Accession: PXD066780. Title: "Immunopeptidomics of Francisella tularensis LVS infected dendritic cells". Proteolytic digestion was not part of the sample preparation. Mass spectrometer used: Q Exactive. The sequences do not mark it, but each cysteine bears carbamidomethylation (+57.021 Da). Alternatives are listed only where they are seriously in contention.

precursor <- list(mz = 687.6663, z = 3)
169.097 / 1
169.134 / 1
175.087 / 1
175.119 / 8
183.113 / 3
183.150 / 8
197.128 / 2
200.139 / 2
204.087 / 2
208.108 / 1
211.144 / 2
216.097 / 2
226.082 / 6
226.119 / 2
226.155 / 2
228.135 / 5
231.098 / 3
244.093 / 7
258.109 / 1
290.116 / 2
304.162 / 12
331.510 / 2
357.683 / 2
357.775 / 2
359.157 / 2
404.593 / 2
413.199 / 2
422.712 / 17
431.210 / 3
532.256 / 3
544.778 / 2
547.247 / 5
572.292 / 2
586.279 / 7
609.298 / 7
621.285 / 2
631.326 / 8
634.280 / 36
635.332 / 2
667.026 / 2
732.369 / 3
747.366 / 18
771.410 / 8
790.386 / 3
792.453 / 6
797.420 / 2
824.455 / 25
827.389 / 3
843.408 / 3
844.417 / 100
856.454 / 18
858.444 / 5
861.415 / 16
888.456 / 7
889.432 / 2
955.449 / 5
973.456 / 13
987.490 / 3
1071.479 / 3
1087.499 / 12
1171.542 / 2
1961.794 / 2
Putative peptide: AAM[+15.9949]KNVTELNEPLSNEER (near certain, 99%)
PTMs: oxidation on M3 | Theoretical neutral mass: 2059.9844 Da | Precursor mass error: -3.6 ppm | Matched intensity: 72% | Cleavages seen: 13 of 17 | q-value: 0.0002 | From protein: 14-3-3 protein gamma (Ywhag, P61982) | Taxon: Mus musculus
Labelled peaks:
175.119,y1
183.150,internal PL-CO
200.139,internal LN-CO
211.144,internal PL
216.097,internal NE-CO
226.082,internal NE-H2O
226.119,b3-CH4SO
228.135,internal LN
231.098,internal TE
244.093,internal NE
290.116,b3
304.162,y2
357.683,b7-H2O^2
422.712,y7^2
431.210,b8^2
532.256,b5
544.778,b10^2
547.247,y4
609.298,b11^2
631.326,b6
634.280,y5
732.369,b7
747.366,y6
797.420,b8-CH4SO
827.389,y7-NH3
843.408,b8-H2O
844.417,y7
861.415,b8
955.449,y8-H2O
973.456,y8
1087.499,y9